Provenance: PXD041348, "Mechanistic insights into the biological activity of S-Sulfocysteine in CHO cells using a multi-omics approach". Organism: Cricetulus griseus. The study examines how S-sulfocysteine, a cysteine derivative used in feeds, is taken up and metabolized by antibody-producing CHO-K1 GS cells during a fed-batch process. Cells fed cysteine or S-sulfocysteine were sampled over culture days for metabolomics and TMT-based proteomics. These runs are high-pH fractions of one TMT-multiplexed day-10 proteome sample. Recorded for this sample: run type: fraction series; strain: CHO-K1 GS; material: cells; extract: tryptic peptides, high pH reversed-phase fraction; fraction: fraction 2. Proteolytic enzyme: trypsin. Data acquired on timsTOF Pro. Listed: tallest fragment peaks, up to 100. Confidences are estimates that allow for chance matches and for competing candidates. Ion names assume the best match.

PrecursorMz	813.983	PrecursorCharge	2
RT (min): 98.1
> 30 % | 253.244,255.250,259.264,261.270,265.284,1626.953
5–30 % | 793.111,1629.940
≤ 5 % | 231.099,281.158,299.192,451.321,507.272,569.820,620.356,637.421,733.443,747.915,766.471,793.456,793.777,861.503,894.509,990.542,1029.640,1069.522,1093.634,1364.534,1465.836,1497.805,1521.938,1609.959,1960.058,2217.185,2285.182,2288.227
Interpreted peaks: 451.321 y1; 507.272 b2; 620.356 b3; 637.421 y3; 733.443 b4; 766.471 y4; 861.503 b5; 894.509 y5; 990.542 b6; 1626.953 prec
Peptide call: [TMTpro]-SDILQESVK[TMTpro] (prob. 0.85) / something unlisted (prob. 0.15)
Modifications: a TMTpro tag on the N-terminus and a TMTpro tag on K9; Chemical formula: C59[13C]14H125N13[15N]4O23; Intensity explained: 32%; Backbone bonds with an ion: 6 of 8; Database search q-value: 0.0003; Precursor neutral mass: 1625.951 Da; Cleavage: one end was not made by the enzyme